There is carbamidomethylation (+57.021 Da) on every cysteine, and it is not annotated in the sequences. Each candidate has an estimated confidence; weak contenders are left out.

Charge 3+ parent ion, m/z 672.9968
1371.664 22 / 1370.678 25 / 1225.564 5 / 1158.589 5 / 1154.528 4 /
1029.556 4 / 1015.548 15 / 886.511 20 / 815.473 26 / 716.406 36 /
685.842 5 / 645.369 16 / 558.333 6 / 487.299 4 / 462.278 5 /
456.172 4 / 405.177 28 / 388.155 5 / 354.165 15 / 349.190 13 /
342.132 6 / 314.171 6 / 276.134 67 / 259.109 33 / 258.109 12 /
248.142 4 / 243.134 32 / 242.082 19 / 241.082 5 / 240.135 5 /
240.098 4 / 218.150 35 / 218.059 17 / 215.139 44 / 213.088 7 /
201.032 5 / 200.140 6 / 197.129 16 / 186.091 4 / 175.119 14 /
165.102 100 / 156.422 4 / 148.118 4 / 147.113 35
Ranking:
1. FQELEPDENPRAELMAK, probability 99%
Modified residues: none | Elemental formula: C87H137N23O30S | Theoretical neutral mass: 2015.9622 Da | Precursor mass error: +3.1 ppm | Intensity explained: 39% | Backbone bonds with an ion: 9 of 16 | Precursor neutral mass: 2015.969 Da
Peak labels:
y1+ 147.113
y1+ isotope 148.118
y2-H2O+ 200.140
y2+ 218.150
a2+ 248.142
b2-NH3+ 259.109
b2+ 276.134
int(AEL) 314.171
int(EPD) 342.132
y3+ 349.190
b3-NH3+ 388.155
b3+ 405.177
int(PDEN) 456.172
y4+ 462.278
y12++ 685.842
y9+ 1029.556
y10+ 1158.589
y12+ 1370.678
Another precursor seems to contribute: GCLEAVASAGAIAR, charge 2, m/z 673.35; its peaks: y1+ 175.119, b2+ 218.059, y5+ 487.299, y6+ 558.333, y7+ 645.369, y8+ 716.406, y9+ 815.473, y10+ 886.511, y11+ 1015.548

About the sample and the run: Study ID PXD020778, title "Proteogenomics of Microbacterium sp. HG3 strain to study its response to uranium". Source organism: Microbacterium sp. Experimental condition: strain: HG3. Digestion was done with trypsin. Recorded on Q Exactive HF.